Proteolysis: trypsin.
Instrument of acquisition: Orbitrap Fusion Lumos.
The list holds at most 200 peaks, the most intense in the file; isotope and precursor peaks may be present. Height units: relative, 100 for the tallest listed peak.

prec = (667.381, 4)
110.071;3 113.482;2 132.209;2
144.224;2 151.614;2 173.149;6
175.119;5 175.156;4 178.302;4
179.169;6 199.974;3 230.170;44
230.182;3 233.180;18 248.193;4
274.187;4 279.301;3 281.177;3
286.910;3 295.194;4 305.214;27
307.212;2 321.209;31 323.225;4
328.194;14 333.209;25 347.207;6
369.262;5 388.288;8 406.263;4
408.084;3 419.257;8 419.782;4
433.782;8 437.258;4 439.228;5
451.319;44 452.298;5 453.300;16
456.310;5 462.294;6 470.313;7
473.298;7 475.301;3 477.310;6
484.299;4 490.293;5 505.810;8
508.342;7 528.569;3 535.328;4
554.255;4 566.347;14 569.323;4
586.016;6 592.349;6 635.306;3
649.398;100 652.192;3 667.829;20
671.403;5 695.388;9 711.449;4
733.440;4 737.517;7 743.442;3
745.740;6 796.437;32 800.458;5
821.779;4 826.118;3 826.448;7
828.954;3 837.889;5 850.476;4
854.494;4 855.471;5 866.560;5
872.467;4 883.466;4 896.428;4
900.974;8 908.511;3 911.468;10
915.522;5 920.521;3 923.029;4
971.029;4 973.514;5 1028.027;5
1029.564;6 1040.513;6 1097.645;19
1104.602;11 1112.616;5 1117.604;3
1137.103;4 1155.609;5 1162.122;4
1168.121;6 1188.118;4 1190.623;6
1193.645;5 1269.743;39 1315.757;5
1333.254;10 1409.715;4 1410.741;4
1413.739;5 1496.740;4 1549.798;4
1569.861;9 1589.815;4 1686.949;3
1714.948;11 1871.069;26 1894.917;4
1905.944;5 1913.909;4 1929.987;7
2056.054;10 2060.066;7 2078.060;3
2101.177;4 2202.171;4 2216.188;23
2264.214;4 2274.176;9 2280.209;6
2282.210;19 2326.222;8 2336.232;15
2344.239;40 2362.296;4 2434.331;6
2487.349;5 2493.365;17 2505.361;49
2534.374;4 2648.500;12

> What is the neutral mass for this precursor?
The value is 2665.495 Da, the product of (m/z − 1.00728) and 4.

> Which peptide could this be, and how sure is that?
[TMTpro]-K[TMTpro]EGSSPK[TMTpro]EDTEDK[TMTpro] [0.99]

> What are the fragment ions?
| m/z | ion |
|---|---|
| 305.214 | whole tag |
| 369.262 | b1²⁺ |
| 433.782 | b2²⁺ |
| 451.319 | y1 |
| 462.294 | b3²⁺ |
| 505.810 | b4²⁺ |
| 566.347 | y2 |
| 586.016 | b8³⁺ |
| 695.388 | y3 |
| 737.517 | b1 |
| 796.437 | y4 |
| 828.954 | y9²⁺ |
| 866.560 | b2 |
| 872.467 | y10²⁺ |
| 900.974 | y11²⁺ |
| 911.468 | y5 |
| 1040.513 | y6 |
| 1097.645 | b5 |
| 1569.861 | y8 |
| 1871.069 | b9 |
| 1929.987 | y12 |
| 2101.177 | b11 |
| 2216.188 | b12 |

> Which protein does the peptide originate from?
Adipocyte enhancer-binding protein 1 (Aebp1, Q640N1), residues 334 to 346.

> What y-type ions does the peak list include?
y1, y2, y3, y4, y5, y6, y8, y9, y10, y11 and y12.

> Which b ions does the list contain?
b1, b2, b3, b4, b5, b8, b9, b11 and b12.